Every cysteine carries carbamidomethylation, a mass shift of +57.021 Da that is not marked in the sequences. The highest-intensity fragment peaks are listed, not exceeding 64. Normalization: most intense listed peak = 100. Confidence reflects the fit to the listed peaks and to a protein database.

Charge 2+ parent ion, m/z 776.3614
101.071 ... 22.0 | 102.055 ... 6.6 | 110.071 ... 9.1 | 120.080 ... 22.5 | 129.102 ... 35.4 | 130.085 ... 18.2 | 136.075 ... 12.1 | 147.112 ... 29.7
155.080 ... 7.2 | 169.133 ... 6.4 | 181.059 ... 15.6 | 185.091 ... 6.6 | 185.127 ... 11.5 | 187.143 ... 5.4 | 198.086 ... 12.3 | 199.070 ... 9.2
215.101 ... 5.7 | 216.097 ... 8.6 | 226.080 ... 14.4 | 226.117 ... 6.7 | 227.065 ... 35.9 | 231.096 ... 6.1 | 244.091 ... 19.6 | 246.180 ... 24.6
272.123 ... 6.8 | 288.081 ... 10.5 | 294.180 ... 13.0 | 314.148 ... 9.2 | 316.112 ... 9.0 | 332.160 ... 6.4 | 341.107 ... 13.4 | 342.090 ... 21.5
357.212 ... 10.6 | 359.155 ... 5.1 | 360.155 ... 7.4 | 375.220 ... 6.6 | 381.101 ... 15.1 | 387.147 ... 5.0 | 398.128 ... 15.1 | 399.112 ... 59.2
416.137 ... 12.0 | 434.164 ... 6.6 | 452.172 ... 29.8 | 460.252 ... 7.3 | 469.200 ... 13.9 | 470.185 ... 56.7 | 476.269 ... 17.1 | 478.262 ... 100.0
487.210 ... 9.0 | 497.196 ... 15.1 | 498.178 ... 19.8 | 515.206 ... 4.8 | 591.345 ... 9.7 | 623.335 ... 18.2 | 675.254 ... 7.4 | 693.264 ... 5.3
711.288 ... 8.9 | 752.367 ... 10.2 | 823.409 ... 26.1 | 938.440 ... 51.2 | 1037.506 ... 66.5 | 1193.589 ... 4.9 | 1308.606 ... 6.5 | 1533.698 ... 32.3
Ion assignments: y1+ (147.112); y2+ (246.180); y3+ (375.220); y4+ (476.269); y5+ (623.335); y6+ (752.367); y7+ (823.409); y8+ (938.440); y9+ (1037.506); y11+ (1193.589); y12+ (1308.606); b2+ (244.091); b4+ (416.137); b5+ (515.206); y1-H2O+ (129.102); y1-NH3+ (130.085); y3-H2O+ (357.212); b2-H2O+ (226.080); b2-NH3+ (227.065); b3-H2O+ (341.107); b3-NH3+ (342.090); b4-H2O+ (398.128); b4-NH3+ (399.112); b5-H2O+ (497.196); b5-NH3+ (498.178); b7-H2O+ (711.288); a1+ (101.071); a2+ (216.097); a5+ (487.210); internal VD (215.101); internal TE (231.096); internal DGV (272.123); internal DDG (288.081); internal DAE (316.112); internal DDGV (387.147); imm(E) (102.055); imm(F) (120.080)
Proposed sequence: QDDGVVDAEFTEVK
Confidence: secure, 99%
Close rivals: none found
Modified residues: none
Chemical formula: C66H102N16O27
Error: -1.1 ppm
Explained intensity: 61%
Bond coverage: 12 of 13
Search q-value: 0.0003
Neutral mass: 1550.708 Da
Order taken from the database: Q1-D2

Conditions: Protease used: trypsin. Run on Q Exactive. The peak lists were processed by MaxQuant, which moves fragments of known charge to their 1+ m/z.